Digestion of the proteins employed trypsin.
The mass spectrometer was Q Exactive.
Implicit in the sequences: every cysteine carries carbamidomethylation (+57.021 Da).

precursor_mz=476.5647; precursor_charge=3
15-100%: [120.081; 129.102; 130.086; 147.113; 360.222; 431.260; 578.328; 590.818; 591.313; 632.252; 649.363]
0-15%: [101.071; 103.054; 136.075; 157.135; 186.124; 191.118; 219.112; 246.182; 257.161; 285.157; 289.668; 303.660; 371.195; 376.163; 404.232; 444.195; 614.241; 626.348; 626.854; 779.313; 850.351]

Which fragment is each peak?
147.113 y1 +K | 246.182 y2 +V | 360.222 y4 +GG | 431.260 y5 +A | 578.328 y6 +F | 289.668 y6 2+ | 649.363 y7 +A | 632.252 b6 | 779.313 b7 +F | 850.351 b8 +A | 129.102 y1-H2O | 130.086 y1-NH3 | 614.241 b6-H2O | 186.124 int. GK | 191.118 int. FA-CO | 219.112 int. FA | 285.157 int. AGGV | 120.081 Imm-F

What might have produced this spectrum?
SGKEDDFAFAGGVK, probability 99%

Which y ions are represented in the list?
y1, y2, y4, y5, y6 and y7.